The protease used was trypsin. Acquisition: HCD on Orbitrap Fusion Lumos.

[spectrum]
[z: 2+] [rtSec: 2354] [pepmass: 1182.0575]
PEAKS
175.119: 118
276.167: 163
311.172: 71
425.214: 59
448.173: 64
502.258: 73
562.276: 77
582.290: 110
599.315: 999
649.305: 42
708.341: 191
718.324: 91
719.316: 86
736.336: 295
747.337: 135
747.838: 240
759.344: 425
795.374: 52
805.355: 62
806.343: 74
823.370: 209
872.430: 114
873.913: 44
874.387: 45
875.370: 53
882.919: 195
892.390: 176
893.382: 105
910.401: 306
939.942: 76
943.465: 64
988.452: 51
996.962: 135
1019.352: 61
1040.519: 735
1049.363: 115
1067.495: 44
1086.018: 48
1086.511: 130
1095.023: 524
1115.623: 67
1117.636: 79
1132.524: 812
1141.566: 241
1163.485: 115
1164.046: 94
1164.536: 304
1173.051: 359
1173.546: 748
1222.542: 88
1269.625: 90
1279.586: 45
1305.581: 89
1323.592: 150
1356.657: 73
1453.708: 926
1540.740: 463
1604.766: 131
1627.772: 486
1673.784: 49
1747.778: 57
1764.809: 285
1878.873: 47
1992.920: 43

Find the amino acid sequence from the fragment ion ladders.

For precursor m/z 1182.0575 and charge 2+: neutral mass 2362.100 Da.

y series from the C-terminal end, starting value H2O + H+ (19.018):
y1 175.119: +156.101 = R
y2 276.167: +101.048 = T
y4 502.258: +226.091 = a mass that would fit E + P
y5 599.315: +97.057 = P
y6 759.344: +160.029 = C(+57.02)
y7 872.430: +113.086 = L/I
y8 943.465: +71.035 = A
y9 1040.519: +97.054 = P
y10 1141.566: +101.047 = T
y11 1269.625: +128.059 = Q
y12 1356.657: +87.032 = S
y13 1453.708: +97.051 = P
y14 1540.740: +87.032 = S
y15 1627.772: +87.032 = S
y17 1878.873: +251.101 = a mass that would fit H + N
y18 1992.920: +114.047 = N
Gap from the last y ion to MH+: 370.19 = residues not identified by this step

b ladder (N-terminus first), start = proton (1.007):
b ion 736.336: +735.329 = residues not identified by this step
b ion 823.370: +87.034 = S
b ion 910.401: +87.031 = S
b ion 1222.542: +312.141 = residues not identified by this step
b ion 1323.592: +101.050 = T
b ion 1604.766: +281.174 = residues not identified by this step
b ion 1764.809: +160.043 = C(+57.02)

From these steps alone: [gap 370.19]N[gap 251.101]SSPSQTPALC[+57.0215]P[gap 226.091]TR. I and L are not distinguished.

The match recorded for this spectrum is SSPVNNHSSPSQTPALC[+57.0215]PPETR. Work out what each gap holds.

Gap 370.19 -> SSPV (370.185)
Gap 251.101 -> NH (251.102)
Gap 226.091 -> PE (226.095)
The peptide's calculated mass is 2362.097 Da.

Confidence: confident, 99%
Peak labels: 175.12: y1, 276.17: y2, 502.26: y4, 599.32: y5, 759.34: y6, 872.43: y7, 943.47: y8, 1040.52: y9, 1141.57: y10, 1269.63: y11, 1356.66: y12, 1453.71: y13, 1540.74: y14, 1627.77: y15, 1878.87: y17, 939.94: y17++, 1992.92: y18, 996.96: y18++, 1095.02: y20++, 736.34: b7, 823.37: b8, 910.40: b9, 1222.54: b12, 1323.59: b13, 1604.77: b16, 1764.81: b17, 582.29: y5-NH3, 988.45: y18-NH3++, 1086.02: y20-H2O++, 1086.51: y20-NH3++, 718.32: b7-H2O, 719.32: b7-NH3, 805.36: b8-H2O, 806.34: b8-NH3, 892.39: b9-H2O, 893.38: b9-NH3, 1305.58: b13-H2O, 1747.78: b17-NH3, 874.39: b17-NH3++, 708.34: a7, 795.37: a8, 1173.05: precursor-H2O++, 1173.55: precursor-NH3++, 311.17: internal-PVN, 425.21: internal-PVNN, 562.28: internal-PVNNH, 649.31: internal-PVNNHS